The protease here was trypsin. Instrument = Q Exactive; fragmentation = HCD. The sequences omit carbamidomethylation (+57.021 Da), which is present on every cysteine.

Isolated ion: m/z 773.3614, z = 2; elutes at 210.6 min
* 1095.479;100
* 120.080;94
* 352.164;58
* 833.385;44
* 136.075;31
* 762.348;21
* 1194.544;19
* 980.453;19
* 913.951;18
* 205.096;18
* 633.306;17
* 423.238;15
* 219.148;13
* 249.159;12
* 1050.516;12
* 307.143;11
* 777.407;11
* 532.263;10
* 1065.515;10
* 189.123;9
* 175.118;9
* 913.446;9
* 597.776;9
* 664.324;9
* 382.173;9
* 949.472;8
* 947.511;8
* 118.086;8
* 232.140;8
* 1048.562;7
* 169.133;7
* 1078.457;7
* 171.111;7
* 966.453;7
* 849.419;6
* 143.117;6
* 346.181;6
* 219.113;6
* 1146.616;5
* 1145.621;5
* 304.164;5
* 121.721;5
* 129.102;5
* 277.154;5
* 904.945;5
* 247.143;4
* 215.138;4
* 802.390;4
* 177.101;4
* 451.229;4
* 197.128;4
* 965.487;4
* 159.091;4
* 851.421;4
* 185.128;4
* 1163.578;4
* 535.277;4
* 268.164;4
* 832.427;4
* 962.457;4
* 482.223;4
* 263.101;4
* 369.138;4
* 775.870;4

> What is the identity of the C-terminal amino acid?
Arginine (R).

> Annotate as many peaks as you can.
y1 +R 175.118; y2 +G 232.140; y3 +N 346.181; y4 +W 532.263; y5 +T 633.306; y6 +E 762.348; y7 +A 833.385; y8 +F 980.453; y9 +N(+0.98) 1095.479; y10 +V 1194.544; y10²⁺ 597.776; b2 +FG 205.096; b3 +F 352.164; b4 +V 451.229; y9-NH3 1078.457; a2 177.101; a4 423.238; int FA 219.113; int FV-CO 219.148; int FV 247.143; int N(+0.98)F 263.101; int GFV 304.164; F immonium 120.080; W immonium 159.091

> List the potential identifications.
  FGFVN(+0.98)FAETWNGR: very high

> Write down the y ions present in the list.
y1, y2, y3, y4, y5, y6, y7, y8, y9 and y10.